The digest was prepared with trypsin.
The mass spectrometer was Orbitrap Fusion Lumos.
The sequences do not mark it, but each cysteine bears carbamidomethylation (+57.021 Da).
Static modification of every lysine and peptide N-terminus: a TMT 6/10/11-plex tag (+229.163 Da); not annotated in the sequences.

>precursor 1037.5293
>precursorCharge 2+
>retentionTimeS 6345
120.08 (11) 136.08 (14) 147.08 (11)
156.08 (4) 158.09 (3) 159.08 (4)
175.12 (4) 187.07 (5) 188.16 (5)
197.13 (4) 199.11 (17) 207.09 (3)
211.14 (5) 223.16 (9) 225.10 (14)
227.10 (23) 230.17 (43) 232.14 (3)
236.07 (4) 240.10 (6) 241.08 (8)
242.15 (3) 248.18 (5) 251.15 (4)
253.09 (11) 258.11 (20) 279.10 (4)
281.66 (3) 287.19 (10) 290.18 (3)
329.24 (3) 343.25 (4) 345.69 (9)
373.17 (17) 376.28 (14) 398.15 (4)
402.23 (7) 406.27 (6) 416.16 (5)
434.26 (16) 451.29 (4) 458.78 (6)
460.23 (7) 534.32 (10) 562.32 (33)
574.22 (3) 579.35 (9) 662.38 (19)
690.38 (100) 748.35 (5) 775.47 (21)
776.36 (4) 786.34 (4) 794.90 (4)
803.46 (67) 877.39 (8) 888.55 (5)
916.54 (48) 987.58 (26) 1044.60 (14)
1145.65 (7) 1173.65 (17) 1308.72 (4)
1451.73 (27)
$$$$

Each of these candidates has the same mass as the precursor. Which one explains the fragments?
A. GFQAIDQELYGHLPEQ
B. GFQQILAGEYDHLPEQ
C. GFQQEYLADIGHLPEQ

B, GFQQILAGEYDHLPEQ. Looking at matched b and y ions, we get 7 for A, 13 for B and 8 for C.

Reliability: 99%
Marked peaks: 690.38 is b4, 803.46 is b5, 916.54 is b6, 230.17 is cleaved tag, 562.32 is b3, 1451.73 is b11, 987.58 is b7, 227.10 is internal-PE, 775.47 is a5, 258.11 is y2-H2O, 662.38 is a4, 1173.65 is b9, 199.11 is internal-PE-CO, 373.17 is y3, 434.26 is b2, 1044.60 is b8, 225.10 is internal-DH-CO, 136.08 is imm Y, 120.08 is imm F, 147.08 is y1, 253.09 is internal-DH, 534.32 is a3, 287.19 is b1, 223.16 is internal-HL-CO, 1145.65 is a9, 406.27 is a2, 748.35 is y13-NH3^2, 416.16 is internal-YDH, 888.55 is a6, 211.14 is internal-LP, 187.07 is internal-GE, 251.15 is internal-HL, 794.90 is b12^2, 159.08 is internal-GE-CO, 279.10 is internal-YD, 242.15 is internal-QI